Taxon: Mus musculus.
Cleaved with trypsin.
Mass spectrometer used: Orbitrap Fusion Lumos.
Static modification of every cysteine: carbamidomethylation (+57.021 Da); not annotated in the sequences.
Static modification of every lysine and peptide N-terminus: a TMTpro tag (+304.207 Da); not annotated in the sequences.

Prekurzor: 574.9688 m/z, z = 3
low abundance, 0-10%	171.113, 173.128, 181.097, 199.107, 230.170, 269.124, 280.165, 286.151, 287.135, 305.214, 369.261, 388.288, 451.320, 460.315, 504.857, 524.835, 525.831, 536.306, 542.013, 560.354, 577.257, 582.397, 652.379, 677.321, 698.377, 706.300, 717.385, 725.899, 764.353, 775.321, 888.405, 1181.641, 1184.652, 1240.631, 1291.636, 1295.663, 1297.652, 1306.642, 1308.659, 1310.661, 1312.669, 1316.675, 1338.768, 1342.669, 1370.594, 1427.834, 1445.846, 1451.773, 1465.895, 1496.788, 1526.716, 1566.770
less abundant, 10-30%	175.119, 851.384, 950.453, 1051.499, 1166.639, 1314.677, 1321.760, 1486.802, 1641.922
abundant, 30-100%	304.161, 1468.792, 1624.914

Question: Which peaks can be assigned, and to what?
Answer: 175.119 (y(1)) | 304.161 (y(2)) | 577.257 (y(5)) | 706.300 (y(6)) | 369.261 (b(1)^2+) | 286.151 (y(2)-18) | 287.135 (y(2)-17) | 775.321 (y(7)-98) | 888.405 (y(8)-98) | 460.315 (b(3)-98^2+) | 524.835 (b(4)-98^2+) | 560.354 (b(5)-98^2+) | 1321.760 (b(7)-98) | 725.899 (b(8)-98^2+) | 305.214 (whole tag)

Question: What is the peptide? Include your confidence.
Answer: KLS[+79.9663]EASDER
Conf.: 99%

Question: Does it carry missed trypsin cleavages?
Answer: The missed-cleavage count is 1, with no cut after K1.

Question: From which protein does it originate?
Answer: Protein FAM91A1 (Fam91a1, Q3UVG3), residues 669 to 677.